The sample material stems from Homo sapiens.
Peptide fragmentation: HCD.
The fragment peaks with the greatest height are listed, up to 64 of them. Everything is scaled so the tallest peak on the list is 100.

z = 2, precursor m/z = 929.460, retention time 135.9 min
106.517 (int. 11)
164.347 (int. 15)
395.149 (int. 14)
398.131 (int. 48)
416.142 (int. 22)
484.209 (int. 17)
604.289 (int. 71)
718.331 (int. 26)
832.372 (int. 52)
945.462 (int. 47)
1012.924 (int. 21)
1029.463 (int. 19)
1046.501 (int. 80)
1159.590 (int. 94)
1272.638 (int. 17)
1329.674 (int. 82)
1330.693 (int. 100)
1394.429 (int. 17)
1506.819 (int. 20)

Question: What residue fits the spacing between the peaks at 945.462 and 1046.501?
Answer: The interval measures 101.039 and matches threonine (T), residue mass 101.048.

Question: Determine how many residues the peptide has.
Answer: 17 residues in total.

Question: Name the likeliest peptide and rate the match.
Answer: EDNGIGILTLNNPSRMN - very high

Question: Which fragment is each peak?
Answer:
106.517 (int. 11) none
164.347 (int. 15) none
395.149 (int. 14) none
398.131 (int. 48) b4-H2O
416.142 (int. 22) b4
484.209 (int. 17) none
604.289 (int. 71) y5
718.331 (int. 26) y6
832.372 (int. 52) y7
945.462 (int. 47) y8
1012.924 (int. 21) none
1029.463 (int. 19) none
1046.501 (int. 80) y9
1159.590 (int. 94) y10
1272.638 (int. 17) none
1329.674 (int. 82) none
1330.693 (int. 100) none
1394.429 (int. 17) none
1506.819 (int. 20) none

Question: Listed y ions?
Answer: y5, y6, y7, y8, y9 and y10.